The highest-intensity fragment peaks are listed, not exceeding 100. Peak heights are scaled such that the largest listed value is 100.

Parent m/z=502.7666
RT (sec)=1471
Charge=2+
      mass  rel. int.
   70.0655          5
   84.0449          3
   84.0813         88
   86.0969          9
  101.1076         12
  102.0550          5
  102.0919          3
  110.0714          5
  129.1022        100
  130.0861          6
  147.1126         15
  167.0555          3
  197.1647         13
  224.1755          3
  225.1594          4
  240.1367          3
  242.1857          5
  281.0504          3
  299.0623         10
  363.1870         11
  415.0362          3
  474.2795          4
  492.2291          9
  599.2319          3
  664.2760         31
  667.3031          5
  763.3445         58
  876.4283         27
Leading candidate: KLVGDESEK
Confidence: very strong
Alternative assignments: -
Modifications: none | Precursor error: +0.1 ppm | Matched intensity: 87% | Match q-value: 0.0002 | Neutral mass: 1003.519 Da | Order not fixed by the main ion series: G4-D5, S7-E8
What each peak is:
147.1126: y1
363.1870: y3
492.2291: y4
664.2760: y6
763.3445: y7
876.4283: y8
242.1857: b2
129.1022: y1-H2O
130.0861: y1-NH3
224.1755: b2-H2O
225.1594: b2-NH3
101.1076: a1
84.0449: imm E-H2O
84.0813: imm K-NH3
86.0969: imm L/I
102.0550: imm E

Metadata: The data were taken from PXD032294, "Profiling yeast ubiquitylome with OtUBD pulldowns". The sample was obtained from Saccharomyces cerevisiae. Sample details: material: whole cell lysate, affinity pulldown eluate; medium: YPD; time: mid-exponential phase. Digest: trypsin. The experiment used Q Exactive as its mass spectrometer.